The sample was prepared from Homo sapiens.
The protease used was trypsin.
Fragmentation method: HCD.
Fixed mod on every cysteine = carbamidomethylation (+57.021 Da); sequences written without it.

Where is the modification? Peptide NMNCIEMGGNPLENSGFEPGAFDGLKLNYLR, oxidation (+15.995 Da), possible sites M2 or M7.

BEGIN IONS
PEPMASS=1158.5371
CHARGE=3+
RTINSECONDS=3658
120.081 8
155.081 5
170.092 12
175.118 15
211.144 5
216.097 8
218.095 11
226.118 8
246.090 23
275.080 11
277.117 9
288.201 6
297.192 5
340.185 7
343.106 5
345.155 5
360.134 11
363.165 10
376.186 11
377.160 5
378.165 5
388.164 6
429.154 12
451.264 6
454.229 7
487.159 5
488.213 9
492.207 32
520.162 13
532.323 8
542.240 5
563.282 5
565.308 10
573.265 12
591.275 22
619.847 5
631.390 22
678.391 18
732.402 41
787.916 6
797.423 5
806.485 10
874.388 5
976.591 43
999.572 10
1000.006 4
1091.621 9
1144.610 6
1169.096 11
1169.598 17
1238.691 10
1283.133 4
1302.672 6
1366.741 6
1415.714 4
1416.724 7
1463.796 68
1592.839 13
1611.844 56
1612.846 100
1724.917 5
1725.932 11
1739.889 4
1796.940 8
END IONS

Checked against b2+ at 246.090, b3+ at 360.134 and b4+ at 520.162: M7 fits, no fit for M2. The modification is located at M7, i.e. NMNCIEM(+15.99)GGNPLENSGFEPGAFDGLKLNYLR.

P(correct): 0.99
Fragment matches:
* 175.118 = y1+
* 288.201 = y2+
* 451.264 = y3+
* 565.308 = y4+
* 678.391 = y5+
* 806.485 = y6+
* 976.591 = y8+
* 1091.621 = y9+
* 1238.691 = y10+
* 619.847 = y10++
* 1366.741 = y12+
* 1463.796 = y13+
* 732.402 = y13++
* 1592.839 = y14+
* 1796.940 = y16+
* 1169.096 = y21++
* 1283.133 = y24++
* 246.090 = b2+
* 360.134 = b3+
* 520.162 = b4+
* 787.916 = y14-H2O++
* 343.106 = b3-NH3+
* 218.095 = a2+
* 155.081 = int PG
* 211.144 = int PL
* 226.118 = int PGA
* 275.080 = int NC
* 277.117 = int FE
* 340.185 = int PLE
* 388.164 = int NCI
* 454.229 = int NPLE
* 488.213 = int PGAFD
* 120.081 = imm(F)
* 1169.598 = y21++ isotope
Apparently also in the isolation window: NTFEVIPVNSAGSPVGDVPFIR (2+, m/z 1158.11): b2+ 216.097, b3+ 363.165, b4+ 492.207, y4+ 532.323, b5+ 591.275, y5+ 631.390, y14+ 1415.714, y16+ 1611.844, y17+ 1724.917